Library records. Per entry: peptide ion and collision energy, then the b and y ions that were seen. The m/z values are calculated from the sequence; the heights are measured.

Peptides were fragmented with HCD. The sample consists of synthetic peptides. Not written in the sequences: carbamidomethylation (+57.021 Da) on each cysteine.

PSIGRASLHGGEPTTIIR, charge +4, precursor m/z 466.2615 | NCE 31
175.119|30 [y1+]
185.092|12 [b2+]
201.147|3 [y3++]
251.671|2 [y4++]
288.203|36 [y2+]
298.176|5 [b3+]
307.175|11 [b9+++]
326.182|12 [b10+++]
335.188|3 [b7++]
345.189|26 [b11+++]
350.721|39 [y6++]
388.204|47 [b12+++]
391.730|5 [b8++]
401.287|43 [y3+]
420.555|30 [b13+++]
451.249|3 [y13+++]
454.237|2 [b14+++]
460.259|21 [b9++]
488.770|13 [b10++]
502.335|86 [y4+]
511.299|4 [b5+]
517.281|30 [b11++]
522.290|2 [y15+++]
540.793|3 [y10++]
559.985|5 [y16+++]
581.802|100 [b12++]
588.995|18 [y17+++]
603.382|36 [y5+]
630.328|5 [b13++]
669.368|3 [b7+]
680.852|2 [b14++]
700.435|38 [y6+]
782.452|12 [b8+]
886.499|2 [y8+]
919.511|2 [b9+]
943.521|5 [y9+]

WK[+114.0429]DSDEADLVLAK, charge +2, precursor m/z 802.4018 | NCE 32
147.113|28 [y1+]
218.150|37 [y2+]
331.234|36 [y3+]
429.224|16 [b2+]
430.302|15 [y4+]
531.212|14 [b8++]
543.386|14 [y5+]
544.251|9 [b3+]
709.362|10 [y12++]
729.451|12 [y7+]
858.493|14 [y8+]
973.520|19 [y9+]
1060.552|27 [y10+]
1061.417|26 [b8+]
1174.501|17 [b9+]
1175.579|100 [y11+]
1273.570|19 [b10+]
1417.717|9 [y12+]

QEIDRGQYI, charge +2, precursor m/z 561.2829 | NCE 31
132.102|36 [y1+]
258.108|16 [b2+]
295.165|45 [y2+]
495.736|38 [b8++]
636.346|12 [y5+]
699.342|24 [b6+]
751.373|48 [y6+]
827.401|28 [b7+]
864.457|100 [y7+]
993.500|26 [y8+]

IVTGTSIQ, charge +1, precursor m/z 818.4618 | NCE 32
147.076|100 [y1+]
213.160|62 [b2+]
260.160|73 [y2+]
314.207|23 [b3+]
347.193|16 [y3+]
371.229|15 [b4+]
448.240|14 [y4+]
472.277|24 [b5+]
505.262|16 [y5+]
559.309|27 [b6+]
606.309|37 [y6+]

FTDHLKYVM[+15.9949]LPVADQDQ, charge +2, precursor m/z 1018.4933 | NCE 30
147.076|32 [y1+]
249.123|3 [b2+]
262.103|61 [y2+]
364.150|1 [b3+]
390.162|32 [y3+]
501.209|31 [b4+]
505.189|22 [y4+]
576.226|30 [y5+]
614.293|57 [b5+]
632.823|18 [b10++]
675.294|5 [y6+]
681.350|14 [b11++]
730.884|16 [b12++]
742.388|23 [b6+]
766.403|10 [b13++]
768.392|1 [y13++]
772.347|100 [y7+]
823.916|15 [b14++]
836.922|3 [y14++]
885.431|16 [y8+]
887.945|5 [b15++]
894.435|1 [y15++]
905.452|19 [b7+]
945.459|13 [b16++]
1004.520|29 [b8+]
1032.467|3 [y9+]
1151.555|20 [b9+]
1264.639|48 [b10+]
1361.692|2 [b11+]
1422.693|3 [y12+]
1460.761|14 [b12+]
1531.798|8 [b13+]
1535.777|2 [y13+]
1646.825|4 [b14+]

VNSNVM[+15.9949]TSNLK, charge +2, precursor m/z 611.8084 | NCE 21
147.113|15 [y1+]
214.119|92 [b2+]
260.197|10 [y2+]
301.151|22 [b3+]
374.240|10 [y3+]
415.194|18 [b4+]
461.272|15 [y4+]
505.253|40 [y9++]
514.262|22 [b5+]
562.274|58 [y10++]
661.297|8 [b6+]
709.355|67 [y6+]
762.345|2 [b7+]
808.423|27 [y7+]
922.466|25 [y8+]
963.420|2 [b9+]
1009.498|100 [y9+]
1076.504|5 [b10+]
1123.541|8 [y10+]

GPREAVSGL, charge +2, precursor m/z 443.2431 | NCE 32
132.102|100 [y1+]
189.123|87 [y2+]
276.155|21 [y3+]
311.183|9 [b3+]
349.185|3 [b7++]
377.696|3 [b8++]
440.225|9 [b4+]
511.262|47 [b5+]
610.331|95 [b6+]
697.363|62 [b7+]
731.405|3 [y7+]
754.384|84 [b8+]